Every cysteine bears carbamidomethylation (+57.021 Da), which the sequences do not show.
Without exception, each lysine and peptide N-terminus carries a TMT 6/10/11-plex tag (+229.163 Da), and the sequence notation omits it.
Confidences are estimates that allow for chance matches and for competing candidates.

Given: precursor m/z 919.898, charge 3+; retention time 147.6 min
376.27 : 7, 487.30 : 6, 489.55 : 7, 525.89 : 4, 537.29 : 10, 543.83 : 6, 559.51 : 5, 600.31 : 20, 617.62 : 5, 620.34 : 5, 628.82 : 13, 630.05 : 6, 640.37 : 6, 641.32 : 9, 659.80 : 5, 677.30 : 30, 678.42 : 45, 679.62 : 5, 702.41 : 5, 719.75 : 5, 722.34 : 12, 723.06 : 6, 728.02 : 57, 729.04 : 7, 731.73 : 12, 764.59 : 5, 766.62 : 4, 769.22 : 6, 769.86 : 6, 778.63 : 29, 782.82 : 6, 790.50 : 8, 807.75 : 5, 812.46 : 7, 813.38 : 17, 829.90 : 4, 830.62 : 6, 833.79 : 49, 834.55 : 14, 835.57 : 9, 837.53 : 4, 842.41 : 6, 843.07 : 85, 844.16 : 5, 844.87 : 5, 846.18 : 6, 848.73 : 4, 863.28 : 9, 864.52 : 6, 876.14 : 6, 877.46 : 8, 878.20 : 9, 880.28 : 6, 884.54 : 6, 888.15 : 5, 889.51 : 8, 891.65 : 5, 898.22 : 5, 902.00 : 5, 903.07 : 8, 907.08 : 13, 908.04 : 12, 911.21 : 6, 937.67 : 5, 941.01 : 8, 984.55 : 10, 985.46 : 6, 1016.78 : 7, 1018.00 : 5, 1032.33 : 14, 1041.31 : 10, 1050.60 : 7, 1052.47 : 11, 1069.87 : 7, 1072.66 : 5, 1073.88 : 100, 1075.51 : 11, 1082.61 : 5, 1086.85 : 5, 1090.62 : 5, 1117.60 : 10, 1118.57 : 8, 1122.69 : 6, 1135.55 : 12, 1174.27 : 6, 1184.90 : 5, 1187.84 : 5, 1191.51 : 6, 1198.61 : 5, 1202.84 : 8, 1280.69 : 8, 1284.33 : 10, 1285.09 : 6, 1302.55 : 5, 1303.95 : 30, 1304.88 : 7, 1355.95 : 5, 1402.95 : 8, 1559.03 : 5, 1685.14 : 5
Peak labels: 489.55 -> y2 +IK; 790.50 -> y5 +LGM; 877.46 -> y6 +S; 1073.88 -> y8 +PV; 1202.84 -> y9 +E; 1303.95 -> y10 +T; 1402.95 -> y11 +V; 1559.03 -> y13 +GV; 1086.85 -> b6; 1355.95 -> b9 +IGV; 678.42 -> b9++; 728.02 -> b10++ +V; 778.63 -> b11++ +T; 1685.14 -> b12 +E; 843.07 -> b12++; 891.65 -> b13++ +P; 984.55 -> b15++ +VS; 1041.31 -> b16++ +L; 1135.55 -> b18++ +GM; 1184.90 -> y9-H2O; 1032.33 -> b16-H2O++; 559.51 -> a1; 731.73 -> a3; 1304.88 -> y10 iso1
Interpretation: KN[Deamidated]GTLLIGVVTEPVSLGMIK
Probability: 95%
Modified residues: deamidation on N2
Elemental formula: C117[13C]12H224N25[15N]3O34S
Matched intensity: 45%
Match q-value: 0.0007
Precursor neutral mass: 2756.672 Da

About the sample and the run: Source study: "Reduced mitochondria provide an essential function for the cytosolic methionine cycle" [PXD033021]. The biological source of the sample is Paratrimastix pyriformis. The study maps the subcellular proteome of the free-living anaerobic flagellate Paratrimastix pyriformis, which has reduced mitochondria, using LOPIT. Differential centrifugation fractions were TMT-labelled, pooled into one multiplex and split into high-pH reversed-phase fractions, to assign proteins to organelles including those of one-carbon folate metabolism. The sample: material: cells; tmt channels: differential centrifugation subcellular fractions (LOPIT). Proteolysis was carried out with trypsin. The instrument was Orbitrap Fusion, and the fragmentation method was CID. MS2 resolution: low (0.5 m/z tolerance).